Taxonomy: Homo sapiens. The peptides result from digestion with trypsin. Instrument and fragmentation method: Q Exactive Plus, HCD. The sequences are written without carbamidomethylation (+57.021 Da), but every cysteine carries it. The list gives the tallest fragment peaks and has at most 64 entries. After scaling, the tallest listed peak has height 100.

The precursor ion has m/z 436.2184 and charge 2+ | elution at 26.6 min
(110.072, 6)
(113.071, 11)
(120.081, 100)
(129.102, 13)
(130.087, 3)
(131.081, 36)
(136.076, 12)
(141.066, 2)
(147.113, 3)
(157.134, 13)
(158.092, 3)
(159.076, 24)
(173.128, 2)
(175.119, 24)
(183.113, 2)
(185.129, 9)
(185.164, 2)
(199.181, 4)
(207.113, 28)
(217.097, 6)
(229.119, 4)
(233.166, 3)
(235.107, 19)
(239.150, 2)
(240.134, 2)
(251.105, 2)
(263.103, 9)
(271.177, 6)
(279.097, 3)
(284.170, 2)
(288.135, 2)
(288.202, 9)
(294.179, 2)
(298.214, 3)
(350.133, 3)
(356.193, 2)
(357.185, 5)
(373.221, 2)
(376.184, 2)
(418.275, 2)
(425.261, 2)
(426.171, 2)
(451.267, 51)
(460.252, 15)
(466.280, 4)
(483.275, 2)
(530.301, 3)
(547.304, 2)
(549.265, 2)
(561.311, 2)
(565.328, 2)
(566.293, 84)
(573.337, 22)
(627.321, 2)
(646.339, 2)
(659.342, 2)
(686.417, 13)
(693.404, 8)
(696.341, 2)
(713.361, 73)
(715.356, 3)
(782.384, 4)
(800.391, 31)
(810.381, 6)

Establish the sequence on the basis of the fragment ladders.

Neutral mass 870.422 Da (precursor m/z 436.2184, 2+).

The y series is read from the C-terminus and starts from water plus a proton (19.018):
y1 175.119: +156.101 = R
y2 288.202: +113.083 = L/I
y3 451.267: +163.065 = Y
y4 566.293: +115.026 = D
y5 713.361: +147.068 = F
y6 800.391: +87.030 = S
Step from the last y ion to MH+: 71.04 = A

The peptide ASFDYLR is the match, with a theoretical mass of 870.424 Da. The masses do not tell L from I, so that choice is not read from the ladders.

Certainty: very high, 99%
Annotated peaks: 120.081 [imm(F)], 131.081 [a2], 136.076 [imm(Y)], 141.066 [b2-H2O], 158.092 [y1-NH3], 159.076 [b2], 175.119 [y1], 207.113 [SF-CO internal], 217.097 [SF-H2O internal], 235.107 [SF internal], 251.105 [DY-CO internal], 263.103 [FD internal], 271.177 [y2-NH3], 279.097 [DY internal], 288.135 [b3-H2O], 288.202 [y2], 350.133 [SFD internal], 357.185 [y5^2], 451.267 [y3], 549.265 [y4-NH3], 566.293 [y4], 696.341 [y5-NH3], 713.361 [y5], 782.384 [y6-H2O], 800.391 [y6]